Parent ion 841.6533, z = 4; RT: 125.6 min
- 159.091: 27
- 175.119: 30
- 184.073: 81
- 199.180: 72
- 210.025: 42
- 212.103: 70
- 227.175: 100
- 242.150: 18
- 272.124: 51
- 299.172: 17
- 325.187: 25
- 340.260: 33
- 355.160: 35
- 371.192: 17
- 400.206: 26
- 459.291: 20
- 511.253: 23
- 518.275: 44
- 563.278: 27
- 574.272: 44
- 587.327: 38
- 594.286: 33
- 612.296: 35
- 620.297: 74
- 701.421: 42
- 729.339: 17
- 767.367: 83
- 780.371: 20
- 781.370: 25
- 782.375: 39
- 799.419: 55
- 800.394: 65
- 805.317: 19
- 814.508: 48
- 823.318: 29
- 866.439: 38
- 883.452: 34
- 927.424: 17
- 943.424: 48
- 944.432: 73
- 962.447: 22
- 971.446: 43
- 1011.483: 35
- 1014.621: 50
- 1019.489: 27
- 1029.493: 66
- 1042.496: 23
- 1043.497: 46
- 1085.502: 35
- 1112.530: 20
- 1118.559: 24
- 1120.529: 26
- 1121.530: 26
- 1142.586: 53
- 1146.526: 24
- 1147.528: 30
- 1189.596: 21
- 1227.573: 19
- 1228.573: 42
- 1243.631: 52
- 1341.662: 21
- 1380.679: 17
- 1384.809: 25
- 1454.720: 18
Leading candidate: VLQEGDSAPNIADLSTEENHTLYVFGWMAR
Chance of being right: 0.90
Formula: C148H223N39O49S
Matched intensity: 32%
Bond coverage: 14 of 29
Order not shown by the fragments: V1-S7, P9-N10, A12-S15, T16-N19, W27-A29
Fragment matches: 159.091 = Imm-W; 175.119 = y1; 299.172 = internal NIA; 325.187 = internal PNI; 371.192 = internal LQE; 511.253 = internal PNIAD; 563.278 = y4; 620.297 = y5; 729.339 = b7; 767.367 = y6; 782.375 = b8-H2O; 800.394 = b8; 866.439 = y7; 927.424 = y15(2+); 962.447 = y16-NH3(2+); 1011.483 = b10; 1029.493 = y8; 1120.529 = y19(2+); 1142.586 = y9; 1243.631 = y10; 1380.679 = y11

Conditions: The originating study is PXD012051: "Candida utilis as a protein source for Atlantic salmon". Source species: Salmo salar. Sample details: material: blood plasma. The digest was prepared with trypsin. Instrument of acquisition: Q Exactive.